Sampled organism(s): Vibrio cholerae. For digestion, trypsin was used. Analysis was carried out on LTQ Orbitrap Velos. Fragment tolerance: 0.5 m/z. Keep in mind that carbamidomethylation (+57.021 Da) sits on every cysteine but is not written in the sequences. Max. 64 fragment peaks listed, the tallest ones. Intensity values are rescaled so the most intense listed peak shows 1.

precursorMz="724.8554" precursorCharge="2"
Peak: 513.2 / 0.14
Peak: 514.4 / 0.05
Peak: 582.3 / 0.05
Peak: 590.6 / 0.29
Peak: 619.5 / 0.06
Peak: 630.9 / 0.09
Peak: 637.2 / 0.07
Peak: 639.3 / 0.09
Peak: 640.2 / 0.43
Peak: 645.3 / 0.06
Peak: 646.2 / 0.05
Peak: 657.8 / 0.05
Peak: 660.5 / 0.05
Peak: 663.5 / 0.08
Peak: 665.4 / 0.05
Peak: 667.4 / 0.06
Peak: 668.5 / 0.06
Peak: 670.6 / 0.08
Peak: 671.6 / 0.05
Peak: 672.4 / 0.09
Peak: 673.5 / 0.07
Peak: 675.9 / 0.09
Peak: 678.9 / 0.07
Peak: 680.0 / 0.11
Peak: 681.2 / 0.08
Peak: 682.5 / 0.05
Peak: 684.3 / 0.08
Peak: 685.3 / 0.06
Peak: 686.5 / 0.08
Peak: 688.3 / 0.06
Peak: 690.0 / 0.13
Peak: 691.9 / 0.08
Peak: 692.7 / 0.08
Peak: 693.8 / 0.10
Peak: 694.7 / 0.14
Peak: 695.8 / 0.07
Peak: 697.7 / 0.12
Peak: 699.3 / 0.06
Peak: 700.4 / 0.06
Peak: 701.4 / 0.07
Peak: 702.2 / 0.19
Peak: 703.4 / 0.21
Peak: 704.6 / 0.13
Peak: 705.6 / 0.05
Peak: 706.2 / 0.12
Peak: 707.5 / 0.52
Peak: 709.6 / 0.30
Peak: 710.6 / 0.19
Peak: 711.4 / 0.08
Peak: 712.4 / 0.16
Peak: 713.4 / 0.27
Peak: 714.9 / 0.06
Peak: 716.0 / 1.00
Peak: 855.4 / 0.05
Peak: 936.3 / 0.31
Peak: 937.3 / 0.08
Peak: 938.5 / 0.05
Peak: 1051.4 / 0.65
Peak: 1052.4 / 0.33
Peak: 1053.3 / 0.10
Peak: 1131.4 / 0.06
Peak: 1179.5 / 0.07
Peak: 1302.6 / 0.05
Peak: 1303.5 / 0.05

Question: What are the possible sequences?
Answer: AVVKDGELCSAGDK
Estimated probability: 99%
Lower-ranked matches: none found

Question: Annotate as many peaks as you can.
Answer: 716.0 precursor-H2O²⁺ | 1051.4 y10 | 640.2 y12²⁺ | 1052.4 y10 M+1 | 936.3 y9 | 513.2 b5 | 630.9 y12-H2O²⁺ | 937.3 y9 M+1 | 1179.5 y11 | 637.2 y6 | 699.3 b7 | 1302.6 b13 | 514.4 b5 M+1 | 1303.5 b13 M+1

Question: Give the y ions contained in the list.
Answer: y6, y9, y10, y11 and y12.

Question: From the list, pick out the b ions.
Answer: b5, b7 and b13.

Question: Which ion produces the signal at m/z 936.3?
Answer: The signal at m/z 936.3 corresponds to y9, namely the last 9 residues (GELCSAGDK), charge 1+.

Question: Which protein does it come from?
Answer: Spindolin (F0M16_10120, A0A5Q6PJ66), residues 101 to 114 (shared; other genes: 8).